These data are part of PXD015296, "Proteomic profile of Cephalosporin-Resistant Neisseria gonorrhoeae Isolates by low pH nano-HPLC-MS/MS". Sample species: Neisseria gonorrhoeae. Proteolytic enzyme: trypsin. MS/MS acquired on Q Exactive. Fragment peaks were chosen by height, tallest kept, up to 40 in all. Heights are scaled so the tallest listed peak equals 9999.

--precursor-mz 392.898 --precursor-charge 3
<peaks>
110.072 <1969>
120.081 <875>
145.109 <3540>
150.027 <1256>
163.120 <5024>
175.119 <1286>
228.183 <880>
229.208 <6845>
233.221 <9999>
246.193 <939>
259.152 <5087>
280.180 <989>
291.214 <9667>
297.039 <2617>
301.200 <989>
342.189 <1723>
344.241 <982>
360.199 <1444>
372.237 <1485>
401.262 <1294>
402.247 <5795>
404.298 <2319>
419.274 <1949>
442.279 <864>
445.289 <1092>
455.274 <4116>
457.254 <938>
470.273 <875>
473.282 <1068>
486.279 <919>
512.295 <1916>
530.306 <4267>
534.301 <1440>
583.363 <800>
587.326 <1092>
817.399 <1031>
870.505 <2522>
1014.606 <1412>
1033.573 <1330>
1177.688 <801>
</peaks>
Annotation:
291.214 → y1 +K[+144.1021]
419.274 → y2 +Q
534.301 → y3 +D
259.152 → b1 +[+144.1021]-N
372.237 → b2 +L
473.282 → b3 +T
530.306 → b4 +G
401.262 → y2-H2O
402.247 → y2-NH3
455.274 → b3-H2O
512.295 → b4-H2O
344.241 → a2
445.289 → a3
145.109 → whole tag
Likeliest peptide: [+144.1021]-NLTGLDQK[+144.1021]
Est. probability: 0.99
PTMs: an iTRAQ 4-plex tag on the N-terminus and an iTRAQ 4-plex tag on K8
Formula: C45[13C]6H89N13[15N]2O16
Share of listed intensity explained: 46%
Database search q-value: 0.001
Precursor neutral mass: 1175.672 Da
Order not shown by the fragments: none